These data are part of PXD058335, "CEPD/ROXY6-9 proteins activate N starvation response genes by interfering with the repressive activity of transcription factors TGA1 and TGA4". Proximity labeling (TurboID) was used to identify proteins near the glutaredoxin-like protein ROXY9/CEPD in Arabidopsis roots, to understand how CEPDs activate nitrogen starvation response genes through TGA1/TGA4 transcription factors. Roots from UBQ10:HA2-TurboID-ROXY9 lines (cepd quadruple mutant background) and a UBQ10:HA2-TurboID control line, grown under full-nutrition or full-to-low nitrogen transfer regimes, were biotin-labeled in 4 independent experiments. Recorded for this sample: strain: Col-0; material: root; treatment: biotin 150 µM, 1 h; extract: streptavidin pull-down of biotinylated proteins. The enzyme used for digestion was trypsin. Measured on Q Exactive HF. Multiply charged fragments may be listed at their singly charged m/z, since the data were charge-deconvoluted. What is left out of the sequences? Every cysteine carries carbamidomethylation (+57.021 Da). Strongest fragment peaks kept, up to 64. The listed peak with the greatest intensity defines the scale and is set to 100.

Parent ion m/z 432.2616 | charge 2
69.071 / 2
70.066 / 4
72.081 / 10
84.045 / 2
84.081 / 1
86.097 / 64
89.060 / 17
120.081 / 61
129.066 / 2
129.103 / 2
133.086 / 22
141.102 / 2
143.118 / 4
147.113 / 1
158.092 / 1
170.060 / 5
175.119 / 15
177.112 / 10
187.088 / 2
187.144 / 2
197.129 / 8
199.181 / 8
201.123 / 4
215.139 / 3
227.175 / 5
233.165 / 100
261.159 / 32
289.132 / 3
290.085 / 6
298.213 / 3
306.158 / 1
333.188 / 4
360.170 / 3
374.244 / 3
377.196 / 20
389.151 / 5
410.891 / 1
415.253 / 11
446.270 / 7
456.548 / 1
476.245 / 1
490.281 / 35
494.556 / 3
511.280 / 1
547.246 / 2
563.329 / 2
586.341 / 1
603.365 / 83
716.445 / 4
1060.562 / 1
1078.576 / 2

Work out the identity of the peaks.
175.119 -> y1, 306.158 -> y2, 377.196 -> y3, 490.281 -> y4, 603.365 -> y5, 716.445 -> y6, 261.159 -> b2, 374.244 -> b3, 158.092 -> y1-17, 289.132 -> y2-17, 360.170 -> y3-17, 586.341 -> y5-17, 233.165 -> a2, 199.181 -> int(IL-28), 227.175 -> int(IL), 298.213 -> int(LLA), 86.097 -> immonium L/I, 120.081 -> immonium F

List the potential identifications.
* FILLAMR (firm)

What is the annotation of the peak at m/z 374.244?
m/z 374.244 corresponds to b3, i.e. the first 3 residues (FIL), charge 1+.

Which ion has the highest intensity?
The peak at m/z 233.165 is the ion a2, which here means the first 2 residues (FI), charge 1+, minus CO.

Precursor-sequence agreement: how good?
The mass error is -1.4 ppm, as the calculated m/z is 432.2622.